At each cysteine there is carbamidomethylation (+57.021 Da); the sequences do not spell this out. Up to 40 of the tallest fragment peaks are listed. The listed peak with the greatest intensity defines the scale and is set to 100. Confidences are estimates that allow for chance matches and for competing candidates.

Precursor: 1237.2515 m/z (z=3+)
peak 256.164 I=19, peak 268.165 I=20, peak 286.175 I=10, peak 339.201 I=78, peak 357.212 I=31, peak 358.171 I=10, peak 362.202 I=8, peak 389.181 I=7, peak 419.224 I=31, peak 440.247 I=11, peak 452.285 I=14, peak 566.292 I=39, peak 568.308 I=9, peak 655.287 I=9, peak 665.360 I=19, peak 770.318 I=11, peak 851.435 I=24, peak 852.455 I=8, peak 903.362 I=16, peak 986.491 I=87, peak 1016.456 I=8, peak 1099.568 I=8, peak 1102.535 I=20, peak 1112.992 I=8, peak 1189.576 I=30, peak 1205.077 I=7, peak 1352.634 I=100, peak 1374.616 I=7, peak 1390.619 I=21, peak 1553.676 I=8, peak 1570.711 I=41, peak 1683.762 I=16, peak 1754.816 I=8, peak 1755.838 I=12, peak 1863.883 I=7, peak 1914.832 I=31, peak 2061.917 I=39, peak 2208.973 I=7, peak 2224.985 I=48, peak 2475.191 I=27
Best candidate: AALTITGAQTEDEAIYFCALW[+31.9898]YSNHWVFGGGTK (probable, 90%)
Modifications: dioxidation on W21
Molecular formula: C169H241N41O52S
Theoretical neutral mass: 3708.7195 Da
Error: +3.5 ppm
Bond coverage: 16 of 32
What each peak is:
peak 256.164 I=19 = b(3), peak 268.165 I=20 = ALT-H2O internal, peak 286.175 I=10 = ALT internal, peak 339.201 I=78 = b(4)-H2O, peak 357.212 I=31 = b(4), peak 358.171 I=10 = TGAQ internal, peak 362.202 I=8 = y(4), peak 389.181 I=7 = ?, peak 419.224 I=31 = y(5), peak 440.247 I=11 = ?, peak 452.285 I=14 = b(5)-H2O, peak 566.292 I=39 = y(6), peak 568.308 I=9 = ?, peak 655.287 I=9 = ?, peak 665.360 I=19 = y(7), peak 770.318 I=11 = ?, peak 851.435 I=24 = y(8), peak 852.455 I=8 = ?, peak 903.362 I=16 = ?, peak 986.491 I=87 = ?, peak 1016.456 I=8 = ?, peak 1099.568 I=8 = ?, peak 1102.535 I=20 = y(10), peak 1112.992 I=8 = y(18)(2+), peak 1189.576 I=30 = y(11), peak 1205.077 I=7 = ?, peak 1352.634 I=100 = y(12), peak 1374.616 I=7 = ?, peak 1390.619 I=21 = ?, peak 1553.676 I=8 = y(13)-NH3, peak 1570.711 I=41 = y(13), peak 1683.762 I=16 = y(14), peak 1754.816 I=8 = y(15), peak 1755.838 I=12 = ?, peak 1863.883 I=7 = ?, peak 1914.832 I=31 = y(16), peak 2061.917 I=39 = y(17), peak 2208.973 I=7 = ?, peak 2224.985 I=48 = y(18), peak 2475.191 I=27 = ?

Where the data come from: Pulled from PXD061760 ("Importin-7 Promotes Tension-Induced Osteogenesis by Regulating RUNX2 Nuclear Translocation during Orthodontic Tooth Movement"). The biological source of the sample is Rattus norvegicus. Conditions of this sample: material: bone marrow mesenchymal stem cells (lysate); pull-down: anti-IPO7 antibody; extract: immunoprecipitate. Digestion enzyme: trypsin. Recorded on Q Exactive. Charge deconvolution was applied to those fragments whose charge was readable.